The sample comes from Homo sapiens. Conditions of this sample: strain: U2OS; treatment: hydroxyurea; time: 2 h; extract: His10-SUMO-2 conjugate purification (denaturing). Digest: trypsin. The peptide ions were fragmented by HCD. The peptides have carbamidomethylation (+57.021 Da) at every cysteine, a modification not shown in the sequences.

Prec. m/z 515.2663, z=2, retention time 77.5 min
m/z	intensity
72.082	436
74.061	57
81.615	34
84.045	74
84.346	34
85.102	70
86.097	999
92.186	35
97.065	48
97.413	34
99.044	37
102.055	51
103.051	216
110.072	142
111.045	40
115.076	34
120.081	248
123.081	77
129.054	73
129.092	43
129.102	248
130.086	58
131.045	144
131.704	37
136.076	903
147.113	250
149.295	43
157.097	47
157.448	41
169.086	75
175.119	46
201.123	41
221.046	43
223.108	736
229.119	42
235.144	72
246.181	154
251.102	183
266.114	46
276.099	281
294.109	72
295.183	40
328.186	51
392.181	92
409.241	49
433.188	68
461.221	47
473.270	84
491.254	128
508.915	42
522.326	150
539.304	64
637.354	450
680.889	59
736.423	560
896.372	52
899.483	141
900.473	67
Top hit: [+43.0058]-SYVDLYVK
Posterior probability: 99%
Modifications: carbamylation on the N-terminus; Molecular formula: C48H72N10O15; Monoisotopic mass: 1028.5179 Da; Mass error: +0.2 ppm; Share of listed intensity explained: 63%; Cleavages seen: 7 of 7; From protein: DNA topoisomerase 2-beta (TOP2B, Q02880); Taxon: Homo sapiens
Interpreted peaks: y1 147.11, y2 246.18, y3 409.24, y4 522.33, y5 637.35, y6 736.42, y7 899.48, b1 131.05, b2 294.11, y1-H2O 129.10, y1-NH3 130.09, b2-H2O 276.10, a1 103.05, a2 266.11, internal DL-CO 201.12, internal DL 229.12, internal VDL 328.19, internal DLY 392.18, imm(V) 72.08, imm(L/I) 86.10, imm(Y) 136.08